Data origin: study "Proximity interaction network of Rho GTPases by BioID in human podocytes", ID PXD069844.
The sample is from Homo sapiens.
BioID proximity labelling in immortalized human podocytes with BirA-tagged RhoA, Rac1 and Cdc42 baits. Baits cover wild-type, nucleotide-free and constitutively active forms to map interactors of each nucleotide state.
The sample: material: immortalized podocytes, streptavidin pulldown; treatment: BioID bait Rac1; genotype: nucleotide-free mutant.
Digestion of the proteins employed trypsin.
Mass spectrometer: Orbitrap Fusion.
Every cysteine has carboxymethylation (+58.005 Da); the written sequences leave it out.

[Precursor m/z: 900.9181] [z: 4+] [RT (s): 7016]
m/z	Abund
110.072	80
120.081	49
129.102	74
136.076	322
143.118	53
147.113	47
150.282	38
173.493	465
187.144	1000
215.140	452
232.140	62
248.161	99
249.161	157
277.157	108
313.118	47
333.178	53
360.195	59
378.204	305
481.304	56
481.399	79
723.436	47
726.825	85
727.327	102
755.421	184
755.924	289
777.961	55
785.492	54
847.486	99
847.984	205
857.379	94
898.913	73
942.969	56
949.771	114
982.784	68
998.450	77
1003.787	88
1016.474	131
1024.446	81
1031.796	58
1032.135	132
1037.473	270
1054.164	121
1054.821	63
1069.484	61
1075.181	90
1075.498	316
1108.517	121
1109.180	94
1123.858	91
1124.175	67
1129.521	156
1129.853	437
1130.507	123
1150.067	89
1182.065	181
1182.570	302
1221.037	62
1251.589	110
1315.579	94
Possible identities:
1) TLYLTYCANHPSAVNVLTEHSEELGEFM[Oxidation]ETK - highly likely
Modified residues: oxidation on M28; Explained intensity: 59%; Bond coverage: 12 of 30; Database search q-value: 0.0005; Protein's organism: Homo sapiens; Residues the ladder does not order: T1-L2, Y6-H10, P11-E19, S21-E22, E23-L24, G25-M28
Ions assigned: [(110.072, "H immonium"), (120.081, "F immonium"), (129.102, "y(1)-18"), (136.076, "Y immonium"), (147.113, "y(1)"), (187.144, "a(2)"), (215.140, "b(2)"), (248.161, "y(2)"), (249.161, "internal-LY-28"), (277.157, "internal-LY"), (360.195, "b(3)-18"), (378.204, "b(3)"), (726.825, "y(12)^2"), (727.327, "y(12)^2 13C"), (857.379, "y(7)"), (1003.787, "y(26)^3"), (1037.473, "y(27)^3"), (1075.498, "b(28)^3"), (1129.521, "y(29)^3"), (1129.853, "y(29)^3 13C"), (1150.067, "y(21)-64^2"), (1182.065, "y(21)^2"), (1182.570, "y(21)^2 13C"), (1251.589, "b(22)^2"), (1315.579, "y(11)")]